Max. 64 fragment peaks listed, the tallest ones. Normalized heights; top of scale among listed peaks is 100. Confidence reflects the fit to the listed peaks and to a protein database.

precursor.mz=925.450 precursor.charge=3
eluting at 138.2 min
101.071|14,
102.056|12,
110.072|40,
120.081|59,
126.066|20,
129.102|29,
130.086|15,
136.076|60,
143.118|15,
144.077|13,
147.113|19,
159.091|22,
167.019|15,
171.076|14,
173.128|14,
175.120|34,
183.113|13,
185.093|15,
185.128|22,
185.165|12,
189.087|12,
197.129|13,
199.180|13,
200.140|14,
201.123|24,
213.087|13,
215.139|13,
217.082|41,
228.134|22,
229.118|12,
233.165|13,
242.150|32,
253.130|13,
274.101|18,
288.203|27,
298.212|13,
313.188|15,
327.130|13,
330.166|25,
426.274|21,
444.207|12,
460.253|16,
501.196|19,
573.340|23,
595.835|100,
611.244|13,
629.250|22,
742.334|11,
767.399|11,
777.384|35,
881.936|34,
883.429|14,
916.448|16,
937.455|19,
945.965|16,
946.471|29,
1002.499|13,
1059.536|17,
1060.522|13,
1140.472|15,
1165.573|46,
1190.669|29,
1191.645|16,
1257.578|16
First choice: TDLNPDNLQGGDDLDPNYVLSSRVR at M+1, probability 90%
Modifications: none | From protein: Creatine kinase B-type (CKB, P12277) | Position in protein: 108-132
Assigned peaks:
101.071|14 (immonium Q),
102.056|12 (unknown),
110.072|40 (unknown),
120.081|59 (unknown),
126.066|20 (unknown),
129.102|29 (unknown),
130.086|15 (unknown),
136.076|60 (immonium Y),
143.118|15 (unknown),
144.077|13 (unknown),
147.113|19 (unknown),
159.091|22 (unknown),
167.019|15 (unknown),
171.076|14 (unknown),
173.128|14 (unknown),
175.120|34 (y1),
183.113|13 (unknown),
185.093|15 (unknown),
185.128|22 (unknown),
185.165|12 (unknown),
189.087|12 (a2),
197.129|13 (unknown),
199.180|13 (unknown),
200.140|14 (unknown),
201.123|24 (unknown),
213.087|13 (unknown),
215.139|13 (unknown),
217.082|41 (b2),
228.134|22 (unknown),
229.118|12 (unknown),
233.165|13 (unknown),
242.150|32 (unknown),
253.130|13 (unknown),
274.101|18 (unknown),
288.203|27 (unknown),
298.212|13 (unknown),
313.188|15 (unknown),
327.130|13 (internal-NPD),
330.166|25 (b3),
426.274|21 (unknown),
444.207|12 (b4),
460.253|16 (unknown),
501.196|19 (unknown),
573.340|23 (unknown),
595.835|100 (y10^2),
611.244|13 (unknown),
629.250|22 (unknown),
742.334|11 (unknown),
767.399|11 (y13^2),
777.384|35 (unknown),
881.936|34 (y16^2),
883.429|14 (b8),
916.448|16 (unknown),
937.455|19 (y17-NH3^2),
945.965|16 (y17^2),
946.471|29 (y17^2+i),
1002.499|13 (y18^2),
1059.536|17 (y19^2),
1060.522|13 (unknown),
1140.472|15 (unknown),
1165.573|46 (y21^2),
1190.669|29 (y10),
1191.645|16 (unknown),
1257.578|16 (unknown)

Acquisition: organism=Homo sapiens. Cleaved with trypsin. Dissociation method: HCD.